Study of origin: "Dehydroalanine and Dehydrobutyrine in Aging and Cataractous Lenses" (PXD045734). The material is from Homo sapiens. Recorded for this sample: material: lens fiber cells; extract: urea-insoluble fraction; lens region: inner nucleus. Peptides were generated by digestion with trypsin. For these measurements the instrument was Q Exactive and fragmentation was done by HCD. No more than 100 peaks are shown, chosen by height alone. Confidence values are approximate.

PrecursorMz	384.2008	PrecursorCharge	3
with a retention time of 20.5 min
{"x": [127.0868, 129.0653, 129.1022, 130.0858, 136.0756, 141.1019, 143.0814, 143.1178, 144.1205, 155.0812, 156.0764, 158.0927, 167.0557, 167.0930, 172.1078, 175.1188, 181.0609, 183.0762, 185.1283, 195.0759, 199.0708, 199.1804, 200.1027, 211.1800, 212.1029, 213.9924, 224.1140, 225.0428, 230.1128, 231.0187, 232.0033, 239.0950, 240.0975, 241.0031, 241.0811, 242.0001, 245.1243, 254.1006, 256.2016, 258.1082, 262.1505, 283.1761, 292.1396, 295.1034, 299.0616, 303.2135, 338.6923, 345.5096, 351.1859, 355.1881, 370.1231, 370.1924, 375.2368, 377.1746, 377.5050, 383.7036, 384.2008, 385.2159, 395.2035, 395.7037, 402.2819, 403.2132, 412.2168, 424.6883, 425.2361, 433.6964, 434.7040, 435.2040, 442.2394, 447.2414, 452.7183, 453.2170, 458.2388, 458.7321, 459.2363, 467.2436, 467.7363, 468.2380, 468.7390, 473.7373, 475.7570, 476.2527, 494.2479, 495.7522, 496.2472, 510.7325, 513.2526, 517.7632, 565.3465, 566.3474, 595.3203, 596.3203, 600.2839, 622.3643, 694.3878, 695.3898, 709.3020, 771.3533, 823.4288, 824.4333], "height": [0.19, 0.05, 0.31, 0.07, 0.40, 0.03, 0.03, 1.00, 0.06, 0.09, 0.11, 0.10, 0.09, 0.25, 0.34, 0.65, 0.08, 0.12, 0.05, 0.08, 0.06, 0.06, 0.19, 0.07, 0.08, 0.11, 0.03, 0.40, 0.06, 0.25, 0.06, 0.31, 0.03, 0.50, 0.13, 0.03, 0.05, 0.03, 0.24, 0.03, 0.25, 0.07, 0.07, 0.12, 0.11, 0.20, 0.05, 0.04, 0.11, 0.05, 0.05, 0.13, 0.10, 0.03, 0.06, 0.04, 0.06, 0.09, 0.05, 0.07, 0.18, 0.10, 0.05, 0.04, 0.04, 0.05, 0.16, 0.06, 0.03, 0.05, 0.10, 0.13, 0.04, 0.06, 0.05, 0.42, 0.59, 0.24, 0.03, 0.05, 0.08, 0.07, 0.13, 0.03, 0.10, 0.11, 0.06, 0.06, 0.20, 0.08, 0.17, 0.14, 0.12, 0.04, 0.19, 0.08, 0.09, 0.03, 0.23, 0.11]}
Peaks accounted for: b1+ (129.0653); Y immonium (136.0756); y1-NH3+ (158.0927); a2+ (172.1078); y1+ (175.1188); b2+ (200.1027); y4++ (283.1761); y2+ (303.2135); y5-H2O++ (338.6923); precursor+++ (384.2008); y3+ (402.2819); y6-H2O++ (403.2132); y6++ (412.2168); y7-H2O++ (467.2436); y7-NH3++ (467.7363); y7-NH3++ 13C (468.2380); y7-NH3++ 13C2 (468.7390); y7++ (476.2527); y4+ (565.3465); y4+ 13C (566.3474); y5+ (694.3878); y5+ 13C (695.3898); y6+ (823.4288); y6+ 13C (824.4333)
First choice: [Carbamidomethyl]-AAQEEYVKR, probability 75%; else other, probability 25%